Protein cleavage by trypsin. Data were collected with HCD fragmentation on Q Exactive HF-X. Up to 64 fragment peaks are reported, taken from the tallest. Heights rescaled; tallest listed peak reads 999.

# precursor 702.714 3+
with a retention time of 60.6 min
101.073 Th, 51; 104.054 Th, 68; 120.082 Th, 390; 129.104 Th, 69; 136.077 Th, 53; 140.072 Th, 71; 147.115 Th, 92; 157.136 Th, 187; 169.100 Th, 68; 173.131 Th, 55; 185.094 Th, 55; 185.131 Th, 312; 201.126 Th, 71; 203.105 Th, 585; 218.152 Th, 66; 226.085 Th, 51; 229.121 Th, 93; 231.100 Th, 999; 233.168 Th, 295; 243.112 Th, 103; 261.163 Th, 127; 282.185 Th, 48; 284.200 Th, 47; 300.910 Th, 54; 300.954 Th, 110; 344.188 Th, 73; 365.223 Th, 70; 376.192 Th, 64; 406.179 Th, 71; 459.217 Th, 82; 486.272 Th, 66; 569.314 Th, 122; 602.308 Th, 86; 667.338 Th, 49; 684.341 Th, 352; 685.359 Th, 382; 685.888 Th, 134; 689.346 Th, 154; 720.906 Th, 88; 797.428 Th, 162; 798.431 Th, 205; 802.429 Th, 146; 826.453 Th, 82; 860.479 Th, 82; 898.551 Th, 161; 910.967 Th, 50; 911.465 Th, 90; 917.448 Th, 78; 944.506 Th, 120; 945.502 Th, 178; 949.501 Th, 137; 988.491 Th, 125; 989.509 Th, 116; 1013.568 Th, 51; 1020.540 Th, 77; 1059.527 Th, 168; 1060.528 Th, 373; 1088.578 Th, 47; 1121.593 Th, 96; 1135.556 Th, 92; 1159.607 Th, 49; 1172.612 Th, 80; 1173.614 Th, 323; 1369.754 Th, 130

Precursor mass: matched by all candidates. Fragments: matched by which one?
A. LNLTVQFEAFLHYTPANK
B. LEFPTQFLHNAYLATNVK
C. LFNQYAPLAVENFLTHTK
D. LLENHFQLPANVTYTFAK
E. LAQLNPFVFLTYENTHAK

C

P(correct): 99%
Ion assignments: Q immonium 101.073; F immonium 120.082; y1-H2O 129.104; Y immonium 136.077; y1 147.115; a2 233.168; b2 261.163; y4 486.272; y13^2 720.906; y14^2 802.429; y7 860.479; y17-NH3^2 988.491; y8 989.509; y9 1088.578; y10 1159.607; y12 1369.754